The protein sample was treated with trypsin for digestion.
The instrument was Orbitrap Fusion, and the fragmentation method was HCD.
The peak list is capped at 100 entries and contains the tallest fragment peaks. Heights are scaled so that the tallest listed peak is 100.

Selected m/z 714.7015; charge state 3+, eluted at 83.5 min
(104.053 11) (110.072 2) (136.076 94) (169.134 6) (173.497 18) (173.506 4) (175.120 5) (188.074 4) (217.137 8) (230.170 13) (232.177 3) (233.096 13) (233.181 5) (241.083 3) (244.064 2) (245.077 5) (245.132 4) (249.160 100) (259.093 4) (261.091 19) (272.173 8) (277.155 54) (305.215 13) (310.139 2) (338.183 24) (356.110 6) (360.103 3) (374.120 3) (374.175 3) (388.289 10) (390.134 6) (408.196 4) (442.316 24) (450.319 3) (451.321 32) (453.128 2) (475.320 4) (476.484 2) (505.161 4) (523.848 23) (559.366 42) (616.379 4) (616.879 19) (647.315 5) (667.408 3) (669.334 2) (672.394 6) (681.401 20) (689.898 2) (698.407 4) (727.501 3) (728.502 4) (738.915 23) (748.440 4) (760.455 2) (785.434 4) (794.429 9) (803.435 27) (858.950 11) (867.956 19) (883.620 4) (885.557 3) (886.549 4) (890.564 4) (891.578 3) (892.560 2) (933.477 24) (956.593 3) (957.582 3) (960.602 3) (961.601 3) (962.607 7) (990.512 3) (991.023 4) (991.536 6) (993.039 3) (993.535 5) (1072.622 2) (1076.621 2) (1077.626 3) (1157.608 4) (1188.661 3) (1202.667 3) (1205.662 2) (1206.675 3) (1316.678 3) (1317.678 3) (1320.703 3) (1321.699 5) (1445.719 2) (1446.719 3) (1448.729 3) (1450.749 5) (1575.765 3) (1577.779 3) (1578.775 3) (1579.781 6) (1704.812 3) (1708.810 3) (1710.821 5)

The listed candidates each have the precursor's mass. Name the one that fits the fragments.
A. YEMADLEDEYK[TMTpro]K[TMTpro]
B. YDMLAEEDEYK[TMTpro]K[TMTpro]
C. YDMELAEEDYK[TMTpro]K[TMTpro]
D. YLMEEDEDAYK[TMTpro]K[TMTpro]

D.

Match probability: 0.99
Explained peaks:
ion	m/z
immonium M	104.05
immonium Y	136.08
internal LM-28	217.14
internal ME-28	233.10
internal EE-18	241.08
internal ED	245.08
internal LM	245.13
a2	249.16
internal EE	259.09
internal ME	261.09
b2	277.16
cleaved tag	305.22
internal EED-18	356.11
internal DED	360.10
internal EED	374.12
internal LME	374.18
internal MEE	390.13
b3	408.20
y2^2+	442.32
y1	451.32
internal MEED	505.16
y3^2+	523.85
y4^2+	559.37
y5^2+	616.88
internal AYK[TMTpro]	667.41
y6-18^2+	672.39
y6^2+	681.40
y7^2+	738.92
y8-18^2+	794.43
y8^2+	803.44
y9-18^2+	858.95
y9^2+	867.96
y2	883.62
y10^2+	933.48